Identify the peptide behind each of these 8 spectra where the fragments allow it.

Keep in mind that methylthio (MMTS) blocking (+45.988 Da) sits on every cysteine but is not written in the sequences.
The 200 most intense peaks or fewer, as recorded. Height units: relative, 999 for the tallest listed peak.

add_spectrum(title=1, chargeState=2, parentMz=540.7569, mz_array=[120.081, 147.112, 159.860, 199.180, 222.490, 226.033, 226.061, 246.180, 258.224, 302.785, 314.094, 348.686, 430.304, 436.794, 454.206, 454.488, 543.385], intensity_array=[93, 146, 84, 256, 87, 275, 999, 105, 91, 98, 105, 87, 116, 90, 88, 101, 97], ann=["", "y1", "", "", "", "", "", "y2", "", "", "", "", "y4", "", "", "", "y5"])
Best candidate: EDGSCLALVK (90%)

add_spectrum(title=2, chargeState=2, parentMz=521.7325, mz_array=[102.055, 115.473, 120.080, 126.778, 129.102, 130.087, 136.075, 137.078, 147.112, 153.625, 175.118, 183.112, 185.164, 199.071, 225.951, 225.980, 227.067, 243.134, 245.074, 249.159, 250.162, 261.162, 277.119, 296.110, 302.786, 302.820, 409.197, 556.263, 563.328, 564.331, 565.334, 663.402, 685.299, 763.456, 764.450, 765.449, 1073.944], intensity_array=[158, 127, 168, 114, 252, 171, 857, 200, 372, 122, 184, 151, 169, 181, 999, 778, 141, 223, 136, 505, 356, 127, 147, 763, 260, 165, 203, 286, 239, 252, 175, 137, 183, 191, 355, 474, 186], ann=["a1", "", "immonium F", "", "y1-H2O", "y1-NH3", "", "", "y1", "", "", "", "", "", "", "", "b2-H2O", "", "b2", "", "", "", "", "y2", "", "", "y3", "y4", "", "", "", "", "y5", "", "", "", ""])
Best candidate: EDIEFICK (99%)

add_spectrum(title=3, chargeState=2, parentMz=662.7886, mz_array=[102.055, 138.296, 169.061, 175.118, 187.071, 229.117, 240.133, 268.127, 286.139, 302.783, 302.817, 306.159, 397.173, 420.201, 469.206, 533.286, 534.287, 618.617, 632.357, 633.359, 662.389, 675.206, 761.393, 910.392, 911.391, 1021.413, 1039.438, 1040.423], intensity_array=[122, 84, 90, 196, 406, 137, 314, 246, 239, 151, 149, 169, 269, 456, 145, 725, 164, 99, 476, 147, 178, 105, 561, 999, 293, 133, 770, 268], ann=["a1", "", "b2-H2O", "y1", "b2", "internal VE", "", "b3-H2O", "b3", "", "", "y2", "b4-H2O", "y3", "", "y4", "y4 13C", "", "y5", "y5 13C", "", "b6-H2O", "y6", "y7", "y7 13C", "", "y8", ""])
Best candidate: EGVECEVINMR (99%)

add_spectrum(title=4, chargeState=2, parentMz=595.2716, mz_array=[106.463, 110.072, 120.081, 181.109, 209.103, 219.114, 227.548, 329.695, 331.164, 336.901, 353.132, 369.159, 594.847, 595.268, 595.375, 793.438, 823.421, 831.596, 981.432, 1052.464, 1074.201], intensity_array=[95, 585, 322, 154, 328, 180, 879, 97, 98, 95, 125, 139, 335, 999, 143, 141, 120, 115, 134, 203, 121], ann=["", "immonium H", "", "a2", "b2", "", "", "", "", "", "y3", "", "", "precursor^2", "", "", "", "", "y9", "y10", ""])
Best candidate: HAACPVLVGCK (90%)

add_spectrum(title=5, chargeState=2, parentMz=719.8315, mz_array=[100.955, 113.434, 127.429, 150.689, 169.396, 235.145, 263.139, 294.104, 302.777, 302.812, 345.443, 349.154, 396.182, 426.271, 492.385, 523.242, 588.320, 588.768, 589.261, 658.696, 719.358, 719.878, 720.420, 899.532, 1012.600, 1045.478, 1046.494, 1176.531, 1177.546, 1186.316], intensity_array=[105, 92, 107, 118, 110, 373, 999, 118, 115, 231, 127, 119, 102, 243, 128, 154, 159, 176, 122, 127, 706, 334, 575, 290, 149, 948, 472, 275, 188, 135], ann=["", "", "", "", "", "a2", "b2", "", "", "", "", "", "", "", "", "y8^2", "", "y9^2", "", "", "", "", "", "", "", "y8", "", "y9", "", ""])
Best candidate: VYMPCLYVYNK (60%); or something else (40%)

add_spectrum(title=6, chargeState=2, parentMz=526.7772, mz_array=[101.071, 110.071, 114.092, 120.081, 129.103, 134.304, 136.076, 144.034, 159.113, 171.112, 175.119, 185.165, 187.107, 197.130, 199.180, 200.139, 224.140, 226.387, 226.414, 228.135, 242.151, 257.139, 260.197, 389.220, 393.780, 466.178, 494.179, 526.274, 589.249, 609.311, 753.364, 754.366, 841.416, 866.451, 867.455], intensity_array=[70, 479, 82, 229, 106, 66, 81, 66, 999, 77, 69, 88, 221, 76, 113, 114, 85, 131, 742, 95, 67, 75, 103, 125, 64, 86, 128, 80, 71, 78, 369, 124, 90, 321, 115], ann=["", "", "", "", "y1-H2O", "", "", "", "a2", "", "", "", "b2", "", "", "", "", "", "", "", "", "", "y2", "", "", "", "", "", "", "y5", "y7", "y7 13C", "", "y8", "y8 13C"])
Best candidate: SVIGSSCLIK (90%)

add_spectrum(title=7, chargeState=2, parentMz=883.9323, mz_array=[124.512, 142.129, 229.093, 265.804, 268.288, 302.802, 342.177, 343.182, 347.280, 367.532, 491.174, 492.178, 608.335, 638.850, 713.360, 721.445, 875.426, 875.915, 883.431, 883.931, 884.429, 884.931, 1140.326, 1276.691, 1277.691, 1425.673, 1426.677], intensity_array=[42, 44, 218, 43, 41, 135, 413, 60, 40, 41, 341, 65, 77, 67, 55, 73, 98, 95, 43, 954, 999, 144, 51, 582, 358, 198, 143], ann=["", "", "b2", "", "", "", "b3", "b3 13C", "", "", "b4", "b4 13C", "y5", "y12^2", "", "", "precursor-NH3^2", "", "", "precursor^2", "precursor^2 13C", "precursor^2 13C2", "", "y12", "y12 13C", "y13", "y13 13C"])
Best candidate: NNLCPSGSNIISNLFK (90%)

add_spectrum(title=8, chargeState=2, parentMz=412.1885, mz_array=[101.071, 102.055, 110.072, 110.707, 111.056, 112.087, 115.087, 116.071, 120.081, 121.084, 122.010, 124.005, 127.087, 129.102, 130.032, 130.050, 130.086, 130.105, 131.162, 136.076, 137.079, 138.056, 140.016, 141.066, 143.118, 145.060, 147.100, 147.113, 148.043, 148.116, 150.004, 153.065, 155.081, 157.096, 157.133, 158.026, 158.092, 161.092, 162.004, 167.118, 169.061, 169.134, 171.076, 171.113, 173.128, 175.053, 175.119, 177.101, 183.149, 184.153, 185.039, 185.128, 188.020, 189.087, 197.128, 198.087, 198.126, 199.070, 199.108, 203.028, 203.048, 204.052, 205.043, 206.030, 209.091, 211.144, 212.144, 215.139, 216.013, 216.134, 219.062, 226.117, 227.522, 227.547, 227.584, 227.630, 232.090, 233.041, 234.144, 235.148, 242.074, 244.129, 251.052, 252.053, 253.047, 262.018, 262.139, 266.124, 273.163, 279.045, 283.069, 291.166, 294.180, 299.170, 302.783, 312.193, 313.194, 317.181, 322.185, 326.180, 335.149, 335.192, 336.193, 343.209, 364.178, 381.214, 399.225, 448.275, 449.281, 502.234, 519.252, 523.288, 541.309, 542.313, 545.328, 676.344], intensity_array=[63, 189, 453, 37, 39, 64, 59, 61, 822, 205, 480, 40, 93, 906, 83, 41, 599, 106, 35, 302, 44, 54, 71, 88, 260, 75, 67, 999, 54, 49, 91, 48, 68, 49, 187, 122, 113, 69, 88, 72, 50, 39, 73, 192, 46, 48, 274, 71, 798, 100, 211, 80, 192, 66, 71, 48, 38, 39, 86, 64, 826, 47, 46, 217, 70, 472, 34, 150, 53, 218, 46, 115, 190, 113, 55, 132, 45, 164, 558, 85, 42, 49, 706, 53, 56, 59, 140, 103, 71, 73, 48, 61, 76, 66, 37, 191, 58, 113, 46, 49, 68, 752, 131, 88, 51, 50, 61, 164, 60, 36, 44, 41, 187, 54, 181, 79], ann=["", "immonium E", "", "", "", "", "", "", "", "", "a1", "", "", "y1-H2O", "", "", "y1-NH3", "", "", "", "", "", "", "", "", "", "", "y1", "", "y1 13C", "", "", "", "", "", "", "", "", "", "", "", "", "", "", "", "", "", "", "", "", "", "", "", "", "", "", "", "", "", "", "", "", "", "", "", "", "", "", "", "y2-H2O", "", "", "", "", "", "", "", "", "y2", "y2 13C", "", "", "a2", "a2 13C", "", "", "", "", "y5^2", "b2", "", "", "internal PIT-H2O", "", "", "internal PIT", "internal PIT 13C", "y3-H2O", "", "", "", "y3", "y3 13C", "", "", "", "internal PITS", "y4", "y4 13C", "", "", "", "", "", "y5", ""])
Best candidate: CEPITSK (95%)

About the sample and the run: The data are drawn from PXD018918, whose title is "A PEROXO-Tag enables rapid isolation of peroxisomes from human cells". Species sampled: Homo sapiens. The sample: strain: HEK293T; material: whole-cell lysate; extract: none (whole-cell digest); pool: Control-PEROXO and HA-PEROXO cells combined, high pH fractionated. The proteins underwent trypsin digestion. For these measurements the instrument was Q Exactive HF-X.